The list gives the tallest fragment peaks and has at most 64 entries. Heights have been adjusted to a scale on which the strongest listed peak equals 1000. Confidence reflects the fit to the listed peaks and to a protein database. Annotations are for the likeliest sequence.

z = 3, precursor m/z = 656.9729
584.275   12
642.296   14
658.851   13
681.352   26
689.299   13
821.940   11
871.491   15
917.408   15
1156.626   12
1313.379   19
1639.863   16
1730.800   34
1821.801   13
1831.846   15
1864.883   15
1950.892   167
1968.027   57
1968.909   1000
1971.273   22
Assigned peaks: y4 = 681.35, y8^2+ = 584.28, y13 = 1730.80, y14 = 1831.85, precursor = 1968.91
Top hit: HTTSIFDDFSHYEK[hydroxyisobutyryl]R, probability 35%
Precursor neutral mass: 1967.897 Da

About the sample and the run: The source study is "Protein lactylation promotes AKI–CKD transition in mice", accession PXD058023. Organism(s): Mus musculus. Sample details: material: kidney. The peptides come from proteins digested with trypsin. Spectra were acquired on timsTOF Pro. The peak lists were processed by MaxQuant, which moves fragments of known charge to their 1+ m/z.